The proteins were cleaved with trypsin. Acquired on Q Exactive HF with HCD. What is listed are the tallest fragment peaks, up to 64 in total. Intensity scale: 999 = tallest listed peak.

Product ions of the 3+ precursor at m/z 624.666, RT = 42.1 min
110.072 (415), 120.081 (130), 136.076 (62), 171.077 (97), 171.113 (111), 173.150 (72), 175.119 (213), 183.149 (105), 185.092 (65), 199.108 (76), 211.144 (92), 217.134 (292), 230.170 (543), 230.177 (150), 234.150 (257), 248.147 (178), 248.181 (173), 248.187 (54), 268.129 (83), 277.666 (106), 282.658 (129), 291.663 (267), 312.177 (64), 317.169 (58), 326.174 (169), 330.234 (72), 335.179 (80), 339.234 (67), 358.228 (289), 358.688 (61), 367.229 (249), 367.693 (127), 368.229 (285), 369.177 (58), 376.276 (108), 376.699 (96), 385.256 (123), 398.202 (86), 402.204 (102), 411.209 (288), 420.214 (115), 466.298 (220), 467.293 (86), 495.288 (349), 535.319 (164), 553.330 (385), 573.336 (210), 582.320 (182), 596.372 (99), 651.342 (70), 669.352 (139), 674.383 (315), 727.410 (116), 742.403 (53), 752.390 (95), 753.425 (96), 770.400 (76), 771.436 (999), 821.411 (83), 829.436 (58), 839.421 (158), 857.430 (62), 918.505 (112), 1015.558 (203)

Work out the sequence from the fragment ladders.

The precursor's neutral mass is 1870.976 Da, given m/z 624.666 and charge 3+.

y series, reading in from the C-terminus, initial value water plus a proton (19.018):
y1 175.119: +156.101 = R
y3 385.256: +210.137 = maybe L/I + P; order not shown
y5 573.336: +188.080 = maybe G + M, or S + T; order not shown
y6 674.383: +101.047 = T
y7 771.436: +97.053 = P
y8 918.505: +147.069 = F
y9 1015.558: +97.053 = P
From the end of the y ladder to the whole peptide (MH+): 856.43 = an unresolved gap

From the N-terminus, the b series, with one proton (1.007) as its origin:
b1 358.228: +357.221 = Q with the terminal +229.16
b2 495.288: +137.060 = H
b3 582.320: +87.032 = S
b4 669.352: +87.032 = S
b5 770.400: +101.048 = T
b6 857.430: +87.030 = S

The steps fix (tmt)-QHSSTSPFPT(188.080 Da)(210.137 Da)R, where a mass stands for residues that they leave open.

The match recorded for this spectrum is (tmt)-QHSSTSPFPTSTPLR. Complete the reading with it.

- ST: calculated 188.080, observed 188.080
- PL: calculated 210.137, observed 210.137
Calculated mass 1870.974 Da; observed 1870.976 Da.

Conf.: 99%
Ion assignments:
H immonium	110.072
F immonium	120.081
int. PT-28	171.113
y(1)	175.119
int. PL-28	183.149
int. SP	185.092
int. PT	199.108
int. PL	211.144
intact tag	230.170
b(2)^2	248.147
b(3)-18^2	282.658
b(3)^2	291.663
b(4)-18^2	326.174
a(1)	330.234
b(4)^2	335.179
b(1)	358.228
y(3)-17	368.229
b(5)-18^2	376.699
y(3)	385.256
b(6)-18^2	420.214
a(2)	467.293
b(2)	495.288
y(5)	573.336
b(3)	582.320
b(4)-18	651.342
b(4)	669.352
y(6)	674.383
a(5)	742.403
b(5)-18	752.390
y(7)-18	753.425
b(5)	770.400
y(7)	771.436
a(6)	829.436
b(6)-18	839.421
b(6)	857.430
y(8)	918.505
y(9)	1015.558